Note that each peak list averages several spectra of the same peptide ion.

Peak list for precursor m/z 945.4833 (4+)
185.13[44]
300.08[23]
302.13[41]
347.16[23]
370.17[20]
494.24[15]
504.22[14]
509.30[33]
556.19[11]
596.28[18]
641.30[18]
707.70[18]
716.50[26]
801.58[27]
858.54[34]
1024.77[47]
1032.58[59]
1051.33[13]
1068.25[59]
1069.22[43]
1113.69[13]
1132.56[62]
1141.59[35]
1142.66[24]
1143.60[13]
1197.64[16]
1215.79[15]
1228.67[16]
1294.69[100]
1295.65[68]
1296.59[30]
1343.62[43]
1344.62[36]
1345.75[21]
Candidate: ALDDAFKPLGISDWN[Deamidated]SIFWVAHPGGPAILDQVEAK (0.90)
Formula: C176H260N42O51
Explained intensity: 61%
Bond coverage: 14 of 34
From protein: Chalcone synthase C2 (C2, P24825)
Location: 286-320
Residues whose order the peaks leave open: A1-L2, D4-P8, L9-I11, W14-N15, I17-W19, V20-A21, G24-P26, A27-V32, E33-K35
Matched peaks:
| m/z | ion |
|---|---|
| 347.16 | y3 |
| 494.24 | y9(2+) |
| 1197.64 | y12 |
| 1294.69 | y13 |
| 716.50 | y14(2+) |
| 801.58 | y16(2+) |
| 1024.77 | y19(2+) |
| 1068.25 | y20(2+) |
| 185.13 | b2 |
| 300.08 | b3 |
| 858.54 | b8 |
| 1141.59 | b11 |
| 1228.67 | b12 |
| 1343.62 | b13 |
| 556.19 | y5-H2O |
| 1113.69 | a11 |
| 1142.66 | b11+i |
| 1295.65 | y13+i |
| 1344.62 | b13+i |

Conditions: Organism: Zea mays. MS2 fragmentation method: HCD. Fragments were measured at unit resolution, so match them within 0.5 m/z.